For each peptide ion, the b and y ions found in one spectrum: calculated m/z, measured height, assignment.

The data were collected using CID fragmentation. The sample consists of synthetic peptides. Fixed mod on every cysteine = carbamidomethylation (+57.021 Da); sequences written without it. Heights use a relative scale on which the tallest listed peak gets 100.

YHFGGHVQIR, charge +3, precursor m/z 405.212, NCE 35
175.119	1	y1
224.603	1	b3^2
253.113	1	b4^2
258.169	2	y4^2
281.624	1	b5^2
288.203	2	y2
301.130	27	b2
326.698	4	y5^2
350.154	7	b6^2
355.209	3	y6^2
383.720	13	y7^2
399.688	6	b7^2
416.262	10	y3
448.198	5	b3
457.254	100	y8^2
463.717	1	b8^2
505.219	1	b4
515.330	35	y4
520.259	1	b9^2
525.783	6	y9^2
562.241	1	b5
652.389	1	y5
699.300	3	b6
709.410	1	y6
766.432	1	y7
798.368	1	b7
913.500	1	y8
926.427	1	b8

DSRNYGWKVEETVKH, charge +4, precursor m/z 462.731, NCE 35
156.077	100	y1
162.101	1	y4^3
180.087	1	b3^2
192.124	3	y3^2
203.066	3	b2
205.115	2	y5^3
237.109	3	b4^2
242.648	64	y4^2
248.129	3	y6^3
281.152	5	y7^3
284.172	20	y2
307.169	28	y5^2
318.640	17	b5^2
336.495	3	b8^3
347.151	21	b6^2
359.167	13	b3
369.517	12	b9^3
383.240	35	y3
385.877	27	y9^3
404.884	37	y10^3
421.224	69	y7^2
440.191	28	b7^2
459.238	1	y11^3
473.210	36	b4
484.288	33	y4
485.272	57	y8^2
489.228	11	b12^3
497.253	28	y12^3
504.238	13	b8^2
522.251	4	b13^3
549.286	26	y13^3
553.773	30	b9^2
564.950	28	b14^3
578.297	72	y14^3
578.311	72	y9^2
606.822	83	y10^2
613.330	24	y5
618.294	81	b10^2
636.274	22	b5
682.815	55	b11^2
688.354	8	y11^2
693.295	30	b6
733.339	7	b12^2
742.373	12	y6
745.375	3	y12^2
782.873	8	b13^2
823.426	5	y13^2
841.441	11	y7
879.374	52	b7
969.536	1	y8
1007.469	3	b8
1106.538	1	b9
1212.637	1	y10

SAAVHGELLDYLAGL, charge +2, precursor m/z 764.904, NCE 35
230.114	1	b3
260.160	9	y3
329.182	1	b4
373.245	7	y4
466.241	2	b5
497.254	1	b10^2
523.262	1	b6
536.308	10	y5
578.785	22	b11^2
600.817	1	y11^2
635.327	50	b12^2
650.351	1	y12^2
651.335	13	y6
652.305	14	b7
670.846	100	b13^2
685.869	4	y13^2
699.357	75	b14^2
721.388	1	y14^2
877.503	4	y8
878.473	34	b9
993.500	26	b10
1006.546	1	y9
1063.567	2	y10
1156.563	35	b11
1200.626	2	y11
1269.647	45	b12
1299.694	1	y12
1340.684	7	b13
1370.731	1	y13
1397.706	3	b14

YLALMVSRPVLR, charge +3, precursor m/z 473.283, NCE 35
175.119	1	y1
242.666	1	y4^2
277.155	10	b2
288.203	1	y2
320.716	1	y5^2
348.192	2	b3
364.232	3	y6^2
387.271	1	y3
413.767	3	y7^2
461.276	1	b4
479.287	3	y8^2
484.324	3	y4
516.289	1	b9^2
535.829	7	y9^2
565.823	1	b10^2
571.347	100	y10^2
592.316	1	b5
622.365	1	b11^2
627.889	6	y11^2
640.425	1	y5
691.385	1	b6
727.457	1	y6
778.417	1	b7
826.526	1	y7
934.518	1	b8

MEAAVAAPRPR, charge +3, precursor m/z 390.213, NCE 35
175.119	1	y1
261.090	13	b2
263.166	1	y4^2
272.172	1	y2
298.685	1	y5^2
332.127	2	b3
334.204	3	y6^2
383.738	4	y7^2
403.165	1	b4
419.256	11	y8^2
428.273	1	y3
449.234	1	b9^2
454.775	100	y9^2
502.233	1	b5
519.296	48	y10^2
525.326	1	y4
573.270	1	b6
596.363	1	y5
644.307	1	b7
667.400	1	y6
766.468	1	y7

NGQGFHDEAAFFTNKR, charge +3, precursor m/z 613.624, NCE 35
172.072	1	b2
175.119	1	y1
209.132	1	y3^2
300.130	5	b3
303.214	2	y2
321.143	1	b6^2
333.190	6	y5^2
357.152	2	b4
406.724	9	y6^2
417.257	5	y3
442.243	8	y7^2
443.178	2	b8^2
477.761	7	y8^2
478.696	3	b9^2
504.220	2	b5
514.215	7	b10^2
518.305	13	y4
542.283	6	y9^2
587.749	9	b11^2
599.796	12	y10^2
641.279	7	b6
661.283	1	b12^2
665.373	16	y5
668.326	28	y11^2
711.807	1	b13^2
741.860	19	y12^2
756.306	2	b7
770.371	100	y13^2
812.441	10	y6
832.876	1	b15^2
834.400	9	y14^2
862.911	8	y15^2
883.478	3	y7
885.349	2	b8
954.516	1	y8
956.386	3	b9
1027.423	6	b10
1083.558	1	y9
1174.491	2	b11
1198.585	1	y10
1321.560	1	b12
1536.650	1	b14

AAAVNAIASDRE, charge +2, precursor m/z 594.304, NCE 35
214.119	11	b3
304.162	6	y2
313.187	16	b4
381.193	2	y7^2
419.188	20	y3
427.230	9	b5
438.215	1	y8^2
487.749	8	y9^2
498.267	24	b6
506.221	75	y4
520.778	56	b11^2
523.267	17	y10^2
577.258	100	y5
611.351	28	b7
682.388	35	b8
690.342	76	y6
761.379	36	y7
769.420	10	b9
875.422	84	y8
884.447	4	b10
974.490	13	y9
1040.548	7	b11
1045.527	8	y10